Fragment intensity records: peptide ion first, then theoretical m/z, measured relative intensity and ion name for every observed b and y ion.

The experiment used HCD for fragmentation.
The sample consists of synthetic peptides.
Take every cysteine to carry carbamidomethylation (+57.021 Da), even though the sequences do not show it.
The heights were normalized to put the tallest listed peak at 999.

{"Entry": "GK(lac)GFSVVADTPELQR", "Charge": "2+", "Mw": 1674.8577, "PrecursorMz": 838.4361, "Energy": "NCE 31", "x": [1028.537, 929.469, 315.166, 743.405, 258.145, 1214.638, 858.432, 642.357, 1418.727, 1127.605, 175.119, 416.262, 462.235, 1361.706, 648.335, 467.237, 303.178, 549.267, 545.304, 747.404, 1034.515, 818.441, 465.238, 687.351, 933.468, 514.772, 1260.611], "rel": [999, 934, 886, 794, 714, 638, 541, 386, 341, 282, 250, 202, 128, 122, 112, 80, 77, 77, 46, 42, 29, 24, 21, 7, 7, 6, 4], "assignment": ["y9", "y8", "b3", "y6", "b2", "y11", "y7", "y5", "y13", "y10", "y1", "y3", "b4", "y12", "b6", "b9^2", "y2", "b5", "y4", "b7", "b10", "b8", "y8^2", "b13^2", "b9", "y9^2", "b12"]}

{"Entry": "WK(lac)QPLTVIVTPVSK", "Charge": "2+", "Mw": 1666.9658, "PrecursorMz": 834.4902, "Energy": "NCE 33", "x": [387.203, 1153.719, 430.266, 531.314, 515.261, 234.145, 743.466, 630.382, 1281.778, 147.113, 842.535, 943.582, 1056.666, 577.363], "rel": [999, 984, 721, 332, 322, 217, 204, 189, 183, 170, 148, 121, 66, 33], "assignment": ["b2", "y11", "y4", "y5", "b3", "y2", "y7", "y6", "y12", "y1", "y8", "y9", "y10", "y11^2"]}

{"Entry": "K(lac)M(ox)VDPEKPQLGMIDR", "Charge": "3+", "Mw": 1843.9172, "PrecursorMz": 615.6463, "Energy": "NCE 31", "x": [929.487, 642.342, 175.119, 562.254, 465.247, 348.159, 591.292, 749.390, 704.376, 529.295, 699.856, 507.252, 1057.582, 447.227, 656.334, 822.908, 778.397, 1283.678, 627.824, 281.631, 1254.640, 1186.625, 788.349, 593.816, 1398.705, 202.119, 290.146], "rel": [999, 955, 408, 337, 332, 323, 243, 182, 169, 144, 128, 116, 111, 88, 83, 80, 58, 55, 42, 40, 26, 23, 21, 21, 19, 18, 5], "assignment": ["y8", "y11^2", "y1", "b4", "y8^2", "b2", "y5", "y13^2", "y6", "y9^2", "y12^2", "b8^2", "y9", "b3", "b11^2", "y14^2", "b13^2", "y11", "b10^2", "b4^2", "b10", "y10", "b6", "y10^2", "y12", "y3^2", "y2"]}

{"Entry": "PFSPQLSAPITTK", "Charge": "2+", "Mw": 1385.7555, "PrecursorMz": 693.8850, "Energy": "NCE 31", "x": [245.128, 332.160, 1055.609, 528.308, 559.345, 717.414, 1142.642, 830.498, 248.160, 349.208, 147.113, 630.382, 958.557, 571.824, 1289.710, 828.425, 670.356, 557.272, 479.782, 429.213, 645.359, 462.292, 757.388], "rel": [999, 810, 806, 621, 530, 401, 395, 391, 225, 216, 207, 169, 113, 84, 67, 59, 56, 50, 23, 17, 7, 4, 3], "assignment": ["b2", "b3", "y10", "y10^2", "y5", "y7", "y11", "y8", "y2", "y3", "y1", "y6", "y9", "y11^2", "y12", "b8", "b6", "b5", "y9^2", "b4", "y12^2", "y4", "b7"]}

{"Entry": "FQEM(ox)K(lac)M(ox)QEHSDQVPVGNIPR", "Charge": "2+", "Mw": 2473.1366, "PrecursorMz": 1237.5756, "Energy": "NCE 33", "x": [752.441, 1181.627, 979.568, 1318.686, 272.172, 556.320, 276.134, 1094.595, 405.177, 175.119, 851.510, 1447.729, 1575.787, 385.256, 499.299, 655.389], "rel": [999, 315, 239, 238, 238, 189, 107, 94, 92, 85, 83, 74, 68, 61, 36, 32], "assignment": ["y7", "y11", "y9", "y12", "y2", "y5", "b2", "y10", "b3", "y1", "y8", "y13", "y14", "y3", "y4", "y6"]}

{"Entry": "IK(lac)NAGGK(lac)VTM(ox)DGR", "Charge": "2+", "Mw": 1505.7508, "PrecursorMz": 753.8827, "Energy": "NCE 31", "x": [314.207, 1193.558, 1008.478, 595.250, 428.250, 232.140, 1079.515, 694.319, 499.287, 951.456, 697.341, 494.203, 347.167, 894.435, 175.119, 813.446, 613.330, 912.515, 556.309, 540.261, 597.283, 476.232, 1393.674, 1013.563, 666.827, 1160.598, 447.721, 1275.625, 504.743], "rel": [999, 824, 640, 442, 427, 402, 373, 249, 233, 181, 117, 107, 88, 69, 66, 66, 43, 43, 30, 21, 16, 15, 14, 12, 11, 7, 5, 2, 1], "assignment": ["b2", "y11", "y9", "y5", "b3", "y2", "y10", "y6", "b4", "y8", "y12^2", "y4", "y3", "y7", "y1", "b7", "b6", "b8", "b5", "y10^2", "y11^2", "y8^2", "y12", "b9", "b12^2", "b10", "y7^2", "b11", "y9^2"]}

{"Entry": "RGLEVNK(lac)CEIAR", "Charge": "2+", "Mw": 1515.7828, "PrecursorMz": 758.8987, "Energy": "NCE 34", "x": [175.119, 456.257, 869.484, 359.240, 435.246, 669.368, 1360.689, 555.325, 246.156, 1029.515, 488.283, 680.848, 327.214], "rel": [999, 380, 324, 324, 181, 162, 129, 123, 72, 62, 61, 55, 53], "assignment": ["y1", "b4", "b7", "y3", "b7^2", "b6", "y11", "b5", "y2", "b8", "y4", "y11^2", "b3"]}

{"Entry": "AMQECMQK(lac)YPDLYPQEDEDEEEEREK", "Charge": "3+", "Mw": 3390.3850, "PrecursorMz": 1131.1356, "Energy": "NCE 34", "x": [1661.677, 831.342, 1075.456, 948.427, 1192.496, 1436.566, 1307.523, 1063.454, 432.257, 912.874, 690.342, 331.143, 460.186, 561.299, 1824.741, 203.085, 819.384, 147.113], "rel": [999, 782, 371, 318, 298, 267, 237, 228, 197, 183, 153, 153, 153, 142, 116, 113, 108, 93], "assignment": ["y13", "y13^2", "y17^2", "y7", "y9", "y11", "y10", "y8", "y3", "y14^2", "y5", "b3", "b4", "y4", "y14", "b2", "y6", "y1"]}

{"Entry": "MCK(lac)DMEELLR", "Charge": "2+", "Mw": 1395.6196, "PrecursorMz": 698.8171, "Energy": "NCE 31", "x": [905.440, 1105.556, 175.119, 790.413, 659.372, 530.330, 288.203, 553.282, 401.287, 453.223, 292.078], "rel": [999, 892, 739, 429, 272, 259, 218, 192, 162, 53, 2], "assignment": ["y7", "y8", "y1", "y6", "y5", "y4", "y2", "y8^2", "y3", "y7^2", "b2"]}